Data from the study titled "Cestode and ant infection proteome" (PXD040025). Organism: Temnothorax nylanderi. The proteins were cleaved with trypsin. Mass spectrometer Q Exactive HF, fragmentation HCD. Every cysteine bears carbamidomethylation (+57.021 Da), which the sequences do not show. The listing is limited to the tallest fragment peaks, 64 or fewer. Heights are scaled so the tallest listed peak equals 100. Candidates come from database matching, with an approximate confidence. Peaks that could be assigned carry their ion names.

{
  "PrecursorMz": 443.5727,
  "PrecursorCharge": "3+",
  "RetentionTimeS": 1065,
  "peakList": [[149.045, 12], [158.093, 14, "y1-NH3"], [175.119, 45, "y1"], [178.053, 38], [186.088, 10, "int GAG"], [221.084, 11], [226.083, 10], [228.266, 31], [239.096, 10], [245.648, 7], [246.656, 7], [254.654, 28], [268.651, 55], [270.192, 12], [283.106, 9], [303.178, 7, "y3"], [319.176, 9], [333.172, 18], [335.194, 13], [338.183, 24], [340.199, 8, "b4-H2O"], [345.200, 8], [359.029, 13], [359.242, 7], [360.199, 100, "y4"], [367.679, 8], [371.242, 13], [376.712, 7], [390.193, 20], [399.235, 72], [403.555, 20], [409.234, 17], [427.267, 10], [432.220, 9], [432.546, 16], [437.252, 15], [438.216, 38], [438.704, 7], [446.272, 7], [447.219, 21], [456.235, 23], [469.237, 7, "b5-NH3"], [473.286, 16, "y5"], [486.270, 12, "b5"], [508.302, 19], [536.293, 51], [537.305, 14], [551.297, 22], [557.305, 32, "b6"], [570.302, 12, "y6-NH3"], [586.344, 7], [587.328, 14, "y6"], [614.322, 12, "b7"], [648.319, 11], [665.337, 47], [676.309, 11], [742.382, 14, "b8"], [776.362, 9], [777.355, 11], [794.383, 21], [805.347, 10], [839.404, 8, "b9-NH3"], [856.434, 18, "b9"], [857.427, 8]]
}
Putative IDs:
1. KGATQAGQNIGAGR	very strong
Mods: none; Chemical formula: C53H93N21O19; Theoretical neutral mass: 1327.6957 Da; Mass error: +0.5 ppm; Matched intensity: 28%; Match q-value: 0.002; Neutral mass: 1327.696 Da; Specificity: one end was not made by the enzyme; Residues whose order the peaks leave open: K1-Q5, A12-G13